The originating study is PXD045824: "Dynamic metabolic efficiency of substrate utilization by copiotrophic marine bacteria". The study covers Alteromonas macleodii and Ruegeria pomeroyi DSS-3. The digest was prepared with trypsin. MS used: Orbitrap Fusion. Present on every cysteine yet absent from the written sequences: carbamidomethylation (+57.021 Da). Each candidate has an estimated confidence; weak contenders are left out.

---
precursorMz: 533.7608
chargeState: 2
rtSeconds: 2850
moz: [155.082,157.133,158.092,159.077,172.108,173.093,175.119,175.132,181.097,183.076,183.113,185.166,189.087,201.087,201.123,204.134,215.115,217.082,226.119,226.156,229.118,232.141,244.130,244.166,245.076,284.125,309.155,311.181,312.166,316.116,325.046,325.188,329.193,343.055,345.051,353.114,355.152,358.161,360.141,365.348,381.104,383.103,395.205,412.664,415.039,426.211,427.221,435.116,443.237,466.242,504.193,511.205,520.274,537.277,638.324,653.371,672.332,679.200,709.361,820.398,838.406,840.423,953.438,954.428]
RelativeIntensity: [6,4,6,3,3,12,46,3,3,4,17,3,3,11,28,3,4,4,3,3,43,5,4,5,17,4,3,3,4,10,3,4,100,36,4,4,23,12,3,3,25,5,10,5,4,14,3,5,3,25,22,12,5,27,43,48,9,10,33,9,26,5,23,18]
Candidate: LDEATAAYGR
How sure: near certain, 99%
Other possibilities: none
PTMs: none
Chemical formula: C45H71N13O17
Precursor error: -1.9 ppm
Matched intensity: 48%
From protein: Dihydrodipicolinate synthase family protein (SPOA0244, Q5LKY5)
Observed mass: 1065.507 Da
Fragment assignments: 155.08 internal-AT-H2O | 158.09 y1-NH3 | 173.09 internal-AT | 175.12 y1 | 183.08 internal-EA-H2O | 201.09 internal-EA | 201.12 a2 | 215.12 y2-NH3 | 217.08 internal-DE-CO | 226.12 internal-ATA-H2O | 229.12 b2 | 232.14 y2 | 244.13 internal-ATA | 245.08 internal-DE | 316.12 internal-DEA | 358.16 b3 | 395.21 y3 | 466.24 y4 | 537.28 y5 | 638.32 y6 | 709.36 y7 | 820.40 y8-H2O | 838.41 y8 | 953.44 y9